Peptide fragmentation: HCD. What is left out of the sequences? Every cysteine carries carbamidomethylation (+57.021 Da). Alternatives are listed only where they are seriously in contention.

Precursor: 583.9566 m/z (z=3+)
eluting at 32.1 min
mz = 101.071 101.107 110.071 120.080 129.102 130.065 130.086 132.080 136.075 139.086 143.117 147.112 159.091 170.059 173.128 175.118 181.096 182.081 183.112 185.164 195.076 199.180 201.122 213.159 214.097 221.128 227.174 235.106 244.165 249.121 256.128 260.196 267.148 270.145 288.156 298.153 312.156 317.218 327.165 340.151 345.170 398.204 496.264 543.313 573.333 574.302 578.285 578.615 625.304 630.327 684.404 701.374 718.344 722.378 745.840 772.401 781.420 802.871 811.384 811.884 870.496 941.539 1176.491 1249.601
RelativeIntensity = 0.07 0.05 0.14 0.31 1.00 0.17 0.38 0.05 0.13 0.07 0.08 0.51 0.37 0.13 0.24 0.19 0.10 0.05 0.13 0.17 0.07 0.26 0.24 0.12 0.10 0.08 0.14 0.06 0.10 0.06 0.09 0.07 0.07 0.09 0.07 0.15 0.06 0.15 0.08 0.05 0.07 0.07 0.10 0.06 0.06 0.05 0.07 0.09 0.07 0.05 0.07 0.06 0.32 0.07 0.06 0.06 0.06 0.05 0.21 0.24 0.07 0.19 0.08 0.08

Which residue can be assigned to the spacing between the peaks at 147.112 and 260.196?
Between the peaks lies a gap of 113.084, matching leucine or isoleucine (L/I), for which the residue mass is 113.084.

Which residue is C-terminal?
Lysine, symbol K.

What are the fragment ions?
ion	m/z
y(1) +K	147.11
y(2) +I	260.20
y(3) +G	317.22
y(5) +PE	543.31
y(8)(2+) +ERY	496.26
y(10) +EE	1249.60
y(10)(2+)	625.30
y(11)(2+) +W	718.34
y(12)(2+) +W	811.38
b(11)(2+)	745.84
y(1)-H2O	129.10
y(1)-NH3	130.09
y(12)-NH3(2+)	802.87
b(2)-NH3	298.15
a(1)	101.11
prec-NH3(3+)	578.29
imm Y	136.08
imm W	159.09
prec-NH3(3+) isotope	578.62
y(12)(2+) isotope	811.88

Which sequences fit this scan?
KWWEEERYPEGIK
Posterior probability: 99%

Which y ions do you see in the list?
y1, y2, y3, y5, y8, y10, y11 and y12.

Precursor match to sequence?
Theory gives m/z 583.9580; the error is then -2.4 ppm.